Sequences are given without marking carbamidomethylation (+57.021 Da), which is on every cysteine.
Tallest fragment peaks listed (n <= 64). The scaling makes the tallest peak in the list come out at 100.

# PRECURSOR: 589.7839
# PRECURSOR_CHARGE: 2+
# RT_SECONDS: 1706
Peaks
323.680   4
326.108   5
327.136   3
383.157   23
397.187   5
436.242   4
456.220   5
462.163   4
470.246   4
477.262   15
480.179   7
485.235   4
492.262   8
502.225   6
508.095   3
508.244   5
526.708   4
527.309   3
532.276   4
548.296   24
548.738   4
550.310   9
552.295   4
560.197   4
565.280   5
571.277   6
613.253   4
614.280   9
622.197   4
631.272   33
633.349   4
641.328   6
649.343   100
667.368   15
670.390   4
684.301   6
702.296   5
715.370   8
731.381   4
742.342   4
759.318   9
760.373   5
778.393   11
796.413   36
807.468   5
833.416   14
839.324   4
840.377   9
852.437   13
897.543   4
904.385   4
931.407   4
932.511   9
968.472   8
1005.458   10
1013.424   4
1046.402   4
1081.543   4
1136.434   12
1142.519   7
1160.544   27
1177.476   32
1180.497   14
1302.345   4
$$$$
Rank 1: (pyro)-QVDGFTAGVSSK
ID confidence: confident, 99%
Calculated mass: 1177.5615 Da; Mass error: -7.0 ppm; Explained intensity: 45%; Backbone bonds with an ion: 6 of 11; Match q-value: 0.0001; Measured neutral mass: 1177.553 Da
Fragment annotation: y5+ 477.262, y6+ 548.296, y7+ 649.343, y8+ 796.413, y10+ 968.472, b4+ 383.157, b6+ 631.272, b7+ 702.296, b8+ 759.318, y8-H2O+ 778.393, b6-H2O+ 613.253, b7-H2O+ 684.301, b9-H2O+ 840.377

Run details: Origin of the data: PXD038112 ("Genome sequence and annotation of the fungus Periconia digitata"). Organism(s): Periconia digitata. Recorded for this sample: strain: Y3 (CNCM I-4278); material: mycelium. Proteolysis was carried out with trypsin. Run on timsTOF Pro.